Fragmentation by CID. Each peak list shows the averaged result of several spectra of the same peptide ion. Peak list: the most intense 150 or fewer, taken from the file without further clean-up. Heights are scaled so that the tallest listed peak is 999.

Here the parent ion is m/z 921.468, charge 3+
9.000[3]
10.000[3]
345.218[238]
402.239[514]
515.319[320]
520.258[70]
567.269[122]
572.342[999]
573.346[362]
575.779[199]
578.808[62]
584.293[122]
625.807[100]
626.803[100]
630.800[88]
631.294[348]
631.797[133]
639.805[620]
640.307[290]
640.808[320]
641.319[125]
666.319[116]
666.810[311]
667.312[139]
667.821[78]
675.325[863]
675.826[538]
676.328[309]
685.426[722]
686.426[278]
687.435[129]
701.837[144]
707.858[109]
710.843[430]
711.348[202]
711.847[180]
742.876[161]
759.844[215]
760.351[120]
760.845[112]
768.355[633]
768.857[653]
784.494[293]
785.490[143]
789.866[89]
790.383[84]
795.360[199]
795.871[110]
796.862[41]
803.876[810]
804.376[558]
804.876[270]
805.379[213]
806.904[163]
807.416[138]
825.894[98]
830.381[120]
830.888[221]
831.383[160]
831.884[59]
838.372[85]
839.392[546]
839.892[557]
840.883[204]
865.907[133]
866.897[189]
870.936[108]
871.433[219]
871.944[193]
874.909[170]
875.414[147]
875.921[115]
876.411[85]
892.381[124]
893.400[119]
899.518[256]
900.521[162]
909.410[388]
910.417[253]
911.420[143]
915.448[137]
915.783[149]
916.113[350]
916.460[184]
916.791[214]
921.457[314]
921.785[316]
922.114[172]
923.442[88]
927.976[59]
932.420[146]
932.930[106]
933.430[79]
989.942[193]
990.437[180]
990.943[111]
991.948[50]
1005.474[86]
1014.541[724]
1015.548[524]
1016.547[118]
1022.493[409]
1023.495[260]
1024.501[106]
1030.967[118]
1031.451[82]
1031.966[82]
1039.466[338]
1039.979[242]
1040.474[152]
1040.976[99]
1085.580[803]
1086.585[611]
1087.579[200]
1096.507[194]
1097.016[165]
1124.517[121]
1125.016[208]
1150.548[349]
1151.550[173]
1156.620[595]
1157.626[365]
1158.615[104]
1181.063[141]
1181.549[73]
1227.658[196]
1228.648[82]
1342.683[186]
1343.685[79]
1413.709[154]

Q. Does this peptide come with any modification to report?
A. None.

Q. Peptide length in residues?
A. Number of residues: 28.

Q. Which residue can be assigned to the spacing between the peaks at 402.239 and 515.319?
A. The match is leucine or isoleucine (L/I): gap 113.080, residue mass 113.084.

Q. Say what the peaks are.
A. y3 +GLR at 345.218, y4 +G at 402.239, y5 +L at 515.319, y6 +G at 572.342, y7 +L at 685.426, y8 +V at 784.494, y9 +D at 899.518, y10 +D at 1014.541, y11 +A at 1085.580, y12 +A at 1156.620, y12^2+ at 578.808, y13 +A at 1227.658, y14 +D at 1342.683, y15 +A at 1413.709, y16^2+ +A at 742.876, y17^2+ +Q at 806.904, y18^2+ +Q at 870.936, b8 at 838.372, b9 +A at 909.410, b10 +L at 1022.493, b11 +Q at 1150.548, b11^2+ at 575.779, b12^2+ +Q at 639.805, b13^2+ +A at 675.325, b14^2+ +A at 710.843, b15^2+ +D at 768.355, b16^2+ +A at 803.876, b17^2+ +A at 839.392, b18^2+ +A at 874.909, b19^2+ +D at 932.420, b20^2+ +D at 989.942, b21^2+ +V at 1039.466, b23^2+ +LG at 1124.517, b24^2+ +L at 1181.063, b9-NH3 at 892.381, b10-NH3 at 1005.474, b11-NH3^2+ at 567.269, b12-H2O^2+ at 630.800, b12-NH3^2+ at 631.294, b13-H2O^2+ at 666.319, b13-NH3^2+ at 666.810, b14-H2O^2+ at 701.837, b15-NH3^2+ at 759.844, b16-NH3^2+ at 795.360, b17-H2O^2+ at 830.381, b17-NH3^2+ at 830.888, b18-H2O^2+ at 865.907, b21-NH3^2+ at 1030.967, precursor-H2O^3+ at 915.448, precursor^3+ at 921.457, y6 M+1 at 573.346, b12-NH3^2+ M+1 at 631.797, b12^2+ M+1 at 640.307, b12^2+ M+2 at 640.808, b12^2+ M+3 at 641.319, b13-NH3^2+ M+1 at 667.312, b13-NH3^2+ M+2 at 667.821, b13^2+ M+1 at 675.826, b13^2+ M+2 at 676.328, y7 M+1 at 686.426, y7 M+2 at 687.435, b14^2+ M+1 at 711.348, b14^2+ M+2 at 711.847, b15-NH3^2+ M+1 at 760.351, b15-NH3^2+ M+2 at 760.845, b15^2+ M+1 at 768.857, y8 M+1 at 785.490, b16-NH3^2+ M+1 at 795.871, b16^2+ M+1 at 804.376, b16^2+ M+2 at 804.876, b16^2+ M+3 at 805.379, y17^2+ M+1 at 807.416, b17-NH3^2+ M+1 at 831.383, b17-NH3^2+ M+2 at 831.884, b17^2+ M+1 at 839.892, y18^2+ M+1 at 871.433, y18^2+ M+2 at 871.944, b18^2+ M+1 at 875.414, b18^2+ M+2 at 875.921, b18^2+ M+3 at 876.411, y9 M+1 at 900.521, b9 M+1 at 910.417, b9 M+2 at 911.420, precursor-H2O^3+ M+1 at 915.783, precursor-H2O^3+ M+2 at 916.113, precursor-H2O^3+ M+3 at 916.460, precursor^3+ M+1 at 921.785, precursor^3+ M+2 at 922.114, b19^2+ M+1 at 932.930, b19^2+ M+2 at 933.430, b20^2+ M+1 at 990.437, b20^2+ M+2 at 990.943, y10 M+1 at 1015.548, y10 M+2 at 1016.547, b10 M+1 at 1023.495, b10 M+2 at 1024.501, b21^2+ M+1 at 1039.979, b21^2+ M+2 at 1040.474, b21^2+ M+3 at 1040.976, y11 M+1 at 1086.585, y11 M+2 at 1087.579, b23^2+ M+1 at 1125.016, b11 M+1 at 1151.550, y12 M+1 at 1157.626, y12 M+2 at 1158.615, b24^2+ M+1 at 1181.549, y13 M+1 at 1228.648, y14 M+1 at 1343.685

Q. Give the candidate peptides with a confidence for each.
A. QVMVHDAGALQQAADAAADDVLGLGGLR
ID confidence: almost certain, 99%